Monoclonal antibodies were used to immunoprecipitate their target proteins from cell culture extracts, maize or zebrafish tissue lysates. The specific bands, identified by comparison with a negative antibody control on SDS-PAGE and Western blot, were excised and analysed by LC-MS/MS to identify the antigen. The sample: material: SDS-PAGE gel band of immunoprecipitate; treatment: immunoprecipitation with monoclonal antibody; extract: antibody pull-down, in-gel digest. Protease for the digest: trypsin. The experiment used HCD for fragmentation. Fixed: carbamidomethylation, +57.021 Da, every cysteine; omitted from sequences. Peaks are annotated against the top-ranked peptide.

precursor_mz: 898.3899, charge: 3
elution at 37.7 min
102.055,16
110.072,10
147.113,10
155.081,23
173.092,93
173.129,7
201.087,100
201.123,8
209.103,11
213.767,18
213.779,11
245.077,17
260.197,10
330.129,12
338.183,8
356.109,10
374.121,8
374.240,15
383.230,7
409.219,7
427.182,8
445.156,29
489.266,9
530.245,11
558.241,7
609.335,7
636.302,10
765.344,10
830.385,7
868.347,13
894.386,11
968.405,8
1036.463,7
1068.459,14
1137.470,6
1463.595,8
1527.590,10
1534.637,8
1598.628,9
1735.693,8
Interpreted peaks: 147.113 = y1 +K, 260.197 = y2 +L, 374.240 = y3 +N, 489.266 = y4 +D, 636.302 = y5 +M[+15.9949], 765.344 = y6 +E, 894.386 = y7 +E, 1137.470 = y9 +NE, 1527.590 = y12 +TCE, 1598.628 = y13 +A, 1735.693 = y14 +H, 868.347 = y14(2+), 968.405 = y16(2+) +TV, 1068.459 = y18(2+) +SI, 201.087 = b2 +AE, 330.129 = b3 +E, 445.156 = b4 +D, 558.241 = b5 +L, 830.385 = y7-CH4SO, 1463.595 = y12-CH4SO, 1534.637 = y13-CH4SO, 1036.463 = y18-CH4SO(2+), 173.092 = a2, 530.245 = a5, 173.129 = int. LS-CO, 201.123 = int. LS, 209.103 = int. HA, 245.077 = int. ED, 338.183 = int. TVH, 356.109 = int. EED-H2O, 374.121 = int. EED, 409.219 = int. TVHA, 102.055 = immonium E, 110.072 = immonium H
Matches: {"AEEDLSITVHATCENEEEM[+15.9949]DNLK": "almost certain, 99%"}
Modifications: oxidation on M19; Error: -0.1 ppm; Bonds covered: 16 of 22; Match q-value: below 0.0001; From protein: Integrin alpha-4 (ITGA4, P13612); Location: 738-760; Organism: Homo sapiens; Observed mass: 2692.148 Da